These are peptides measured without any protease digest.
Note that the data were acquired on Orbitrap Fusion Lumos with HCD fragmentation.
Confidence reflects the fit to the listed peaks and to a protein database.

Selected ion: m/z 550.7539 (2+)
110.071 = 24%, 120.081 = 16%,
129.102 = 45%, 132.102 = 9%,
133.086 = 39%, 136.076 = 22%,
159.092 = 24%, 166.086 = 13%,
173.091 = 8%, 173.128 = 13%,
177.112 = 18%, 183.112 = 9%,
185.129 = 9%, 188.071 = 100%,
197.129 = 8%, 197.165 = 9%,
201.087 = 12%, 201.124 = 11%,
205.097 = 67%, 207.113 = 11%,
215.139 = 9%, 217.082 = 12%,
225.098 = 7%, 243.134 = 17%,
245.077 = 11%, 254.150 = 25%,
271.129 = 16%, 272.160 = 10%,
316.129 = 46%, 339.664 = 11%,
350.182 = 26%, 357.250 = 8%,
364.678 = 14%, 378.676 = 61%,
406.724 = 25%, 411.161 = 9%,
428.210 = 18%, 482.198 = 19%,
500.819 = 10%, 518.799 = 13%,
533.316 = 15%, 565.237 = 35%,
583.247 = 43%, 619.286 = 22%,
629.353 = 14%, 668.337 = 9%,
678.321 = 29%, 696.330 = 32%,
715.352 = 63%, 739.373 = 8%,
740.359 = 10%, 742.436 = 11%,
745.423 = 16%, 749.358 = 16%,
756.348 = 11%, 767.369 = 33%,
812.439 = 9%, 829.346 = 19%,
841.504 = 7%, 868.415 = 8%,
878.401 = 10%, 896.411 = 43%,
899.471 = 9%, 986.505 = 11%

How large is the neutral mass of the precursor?
Applying (m/z − 1.00728) × 2 yields 1099.493 Da.

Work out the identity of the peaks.
y1 at 205.097, b2 at 225.098, b4 at 411.161, b5 at 482.198, b6 at 583.247, b7 at 696.330, b8 at 767.369, b9 at 896.411, y2-H2O at 316.129, b6-H2O at 565.237, b7-H2O at 678.321, b7-H2O 2+ at 339.664, b8-H2O at 749.358, b9-H2O at 878.401, a7 at 668.337, a8 at 739.373, a9 at 868.415, imm(H) at 110.071, imm(W) at 159.092

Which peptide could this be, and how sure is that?
HSDAATIAEW (0.99)
Likely co-fragmented peptide: ISAIPEQRW, charge 2, m/z 550.30; its peaks: b2 at 201.124, b3 at 272.160, y5 at 715.352, y7 at 899.471, y8 at 986.505